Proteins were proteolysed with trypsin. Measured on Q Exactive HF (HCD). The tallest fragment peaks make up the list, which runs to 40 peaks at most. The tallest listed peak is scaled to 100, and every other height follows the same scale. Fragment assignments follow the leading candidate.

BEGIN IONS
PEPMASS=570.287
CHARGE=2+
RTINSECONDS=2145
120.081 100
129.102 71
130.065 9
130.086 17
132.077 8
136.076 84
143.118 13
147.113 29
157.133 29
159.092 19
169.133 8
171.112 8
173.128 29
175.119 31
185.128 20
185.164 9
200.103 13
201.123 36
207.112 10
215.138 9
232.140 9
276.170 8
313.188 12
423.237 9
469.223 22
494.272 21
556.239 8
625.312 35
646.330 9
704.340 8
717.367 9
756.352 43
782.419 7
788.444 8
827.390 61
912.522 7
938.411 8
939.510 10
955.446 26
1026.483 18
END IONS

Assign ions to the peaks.
120.081 [immonium F], 157.133 [a2], 175.119 [y1], 185.128 [b2], 200.103 [int. AQ], 313.188 [b3], 423.237 [y3], 469.223 [y8-H2O^2], 494.272 [y4], 625.312 [y5], 756.352 [y6], 827.390 [y7], 955.446 [y8], 1026.483 [y9]

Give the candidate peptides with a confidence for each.
LAQAMMAFTR
Certainty: 99%

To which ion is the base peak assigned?
m/z 120.081 is identified as immonium F, representing the immonium ion of phenylalanine.

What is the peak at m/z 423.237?
The peak at m/z 423.237 is assigned to y3, which represents the last 3 residues (FTR), charge 1+.